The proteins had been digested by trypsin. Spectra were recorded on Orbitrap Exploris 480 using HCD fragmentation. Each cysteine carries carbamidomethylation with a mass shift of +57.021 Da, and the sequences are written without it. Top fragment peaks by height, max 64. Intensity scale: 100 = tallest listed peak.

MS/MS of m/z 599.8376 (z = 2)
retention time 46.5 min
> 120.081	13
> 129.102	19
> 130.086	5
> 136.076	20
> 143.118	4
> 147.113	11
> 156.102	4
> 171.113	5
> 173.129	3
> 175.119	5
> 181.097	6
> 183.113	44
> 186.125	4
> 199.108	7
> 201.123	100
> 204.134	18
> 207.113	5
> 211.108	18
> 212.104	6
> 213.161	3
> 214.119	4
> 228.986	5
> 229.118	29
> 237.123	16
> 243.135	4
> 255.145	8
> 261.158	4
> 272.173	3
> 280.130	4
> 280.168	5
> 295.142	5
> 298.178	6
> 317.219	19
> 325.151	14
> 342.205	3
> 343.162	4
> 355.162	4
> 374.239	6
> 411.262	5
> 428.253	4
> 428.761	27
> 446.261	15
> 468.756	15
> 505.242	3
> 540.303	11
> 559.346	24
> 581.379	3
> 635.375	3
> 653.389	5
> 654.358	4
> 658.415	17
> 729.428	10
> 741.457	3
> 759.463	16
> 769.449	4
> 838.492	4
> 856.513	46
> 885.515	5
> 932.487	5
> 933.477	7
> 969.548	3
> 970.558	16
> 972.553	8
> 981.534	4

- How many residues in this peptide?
  11 amino acid residues.

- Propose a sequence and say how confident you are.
  EVNPTVLELGK (confidence 99%)

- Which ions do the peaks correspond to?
  147.113: y1 +K, 204.134: y2 +G, 317.219: y3 +L, 446.261: y4 +E, 559.346: y5 +L, 658.415: y6 +V, 759.463: y7 +T, 856.513: y8 +P, 428.761: y8^2+, 970.558: y9 +N, 229.118: b2 +EV, 343.162: b3 +N, 129.102: y1-H2O, 130.086: y1-NH3, 186.125: y2-H2O, 428.253: y4-H2O, 741.457: y7-H2O, 211.108: b2-H2O, 325.151: b3-H2O, 201.123: a2, 143.118: internal-LG-CO, 171.113: internal-LG, 181.097: internal-PT-H2O, 199.108: internal-PT, 212.104: internal-NP, 213.161: internal-VL, 214.119: internal-VN, 243.135: internal-LE, 280.168: internal-PTV-H2O, 298.178: internal-PTV, 342.205: internal-VLE, 411.262: internal-PTVL, 540.303: internal-PTVLE, 653.389: internal-PTVLEL
Probably co-isolated: DLSGVGQAVLNK [z=2] - 261.158: y2, 374.239: y3, 729.428: y7, 885.515: y9, 972.553: y10